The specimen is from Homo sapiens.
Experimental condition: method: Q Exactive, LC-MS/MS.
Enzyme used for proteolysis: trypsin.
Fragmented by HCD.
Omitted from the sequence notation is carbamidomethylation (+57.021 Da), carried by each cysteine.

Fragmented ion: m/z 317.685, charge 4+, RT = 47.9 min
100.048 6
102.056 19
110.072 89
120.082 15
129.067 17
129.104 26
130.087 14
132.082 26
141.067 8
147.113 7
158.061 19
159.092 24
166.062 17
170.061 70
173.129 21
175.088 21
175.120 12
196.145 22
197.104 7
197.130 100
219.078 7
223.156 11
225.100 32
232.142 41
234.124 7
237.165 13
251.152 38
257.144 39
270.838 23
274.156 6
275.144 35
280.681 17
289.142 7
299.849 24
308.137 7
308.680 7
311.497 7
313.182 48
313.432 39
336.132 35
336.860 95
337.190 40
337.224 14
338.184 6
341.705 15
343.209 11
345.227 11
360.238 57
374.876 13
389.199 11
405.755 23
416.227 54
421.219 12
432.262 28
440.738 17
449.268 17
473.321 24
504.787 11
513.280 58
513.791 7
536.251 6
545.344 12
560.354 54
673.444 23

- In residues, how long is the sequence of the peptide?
  The peptide is 11 residues long.

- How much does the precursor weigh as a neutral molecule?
  With 1.00728 as the proton mass, (m/z − 1.00728) × 4 = 1266.711 Da.

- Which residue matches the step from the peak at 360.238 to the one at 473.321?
  Gap of 113.083 observed, consistent with residue mass 113.084 for leucine or isoleucine (L/I).

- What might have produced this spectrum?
  QLESHLSLGRK
Conf.: 0.99
Could also be: none found

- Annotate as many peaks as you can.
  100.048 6 unknown
102.056 19 imm E
110.072 89 imm H
120.082 15 unknown
129.067 17 unknown
129.104 26 y1-18
130.087 14 y1-17
132.082 26 unknown
141.067 8 unknown
147.113 7 y1
158.061 19 unknown
159.092 24 unknown
166.062 17 unknown
170.061 70 unknown
173.129 21 unknown
175.088 21 unknown
175.120 12 unknown
196.145 22 unknown
197.104 7 unknown
197.130 100 unknown
219.078 7 unknown
223.156 11 unknown
225.100 32 unknown
232.142 41 unknown
234.124 7 unknown
237.165 13 y4^2+
251.152 38 unknown
257.144 39 unknown
270.838 23 y7^3+
274.156 6 unknown
275.144 35 unknown
280.681 17 y5^2+
289.142 7 b5-18^2+
299.849 24 y8^3+
308.137 7 unknown
308.680 7 unknown
311.497 7 unknown
313.182 48 precursor-18^4+
313.432 39 precursor-17^4+
336.132 35 unknown
336.860 95 unknown
337.190 40 unknown
337.224 14 y6^2+
338.184 6 int SHL
341.705 15 unknown
343.209 11 y3-17
345.227 11 unknown
360.238 57 y3
374.876 13 unknown
389.199 11 b7-18^2+
405.755 23 y7^2+
416.227 54 unknown
421.219 12 unknown
432.262 28 unknown
440.738 17 unknown
449.268 17 y8^2+
473.321 24 y4
504.787 11 y9-18^2+
513.280 58 unknown
513.791 7 y9^2+
536.251 6 unknown
545.344 12 unknown
560.354 54 y5
673.444 23 y6

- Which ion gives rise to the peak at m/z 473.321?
  The m/z 473.321 peak is y4, meaning the last 4 residues (LGRK), charge 1+.

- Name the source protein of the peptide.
  Peroxisomal membrane protein 11B (PEX11B, O96011), residues 47 to 57.

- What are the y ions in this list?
  y1, y3, y4, y5, y6, y7, y8 and y9.

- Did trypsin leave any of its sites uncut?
  n = 1; after R10.